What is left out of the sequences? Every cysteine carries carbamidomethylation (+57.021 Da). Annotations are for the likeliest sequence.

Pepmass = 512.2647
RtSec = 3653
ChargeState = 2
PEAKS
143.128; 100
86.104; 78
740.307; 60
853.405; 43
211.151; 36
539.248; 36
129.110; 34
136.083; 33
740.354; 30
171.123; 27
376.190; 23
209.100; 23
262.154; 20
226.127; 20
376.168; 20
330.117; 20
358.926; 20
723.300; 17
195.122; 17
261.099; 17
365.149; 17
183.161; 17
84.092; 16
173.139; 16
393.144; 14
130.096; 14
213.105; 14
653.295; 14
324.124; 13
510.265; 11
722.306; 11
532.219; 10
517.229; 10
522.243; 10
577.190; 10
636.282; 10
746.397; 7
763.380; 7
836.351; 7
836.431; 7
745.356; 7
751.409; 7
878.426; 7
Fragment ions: int(SNY) at 365.15, y(3) at 376.19, int(YND) at 393.14, y(4) at 539.25, y(5) at 653.30, y(6)-H2O at 722.31, y(6)-NH3 at 723.30, y(6) at 740.31, b(7)-NH3 at 745.36, y(7) at 853.41
Suggested sequence: GILSNYNDK (99%)
Formula: C44H70N12O16; Theoretical neutral mass: 1022.5033 Da; Matched intensity: 26%; Bonds covered: 5 of 8; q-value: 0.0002; Measured neutral mass: 1022.515 Da

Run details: Sample conditions: organism: Helicobacter pylori. Digestion: trypsin.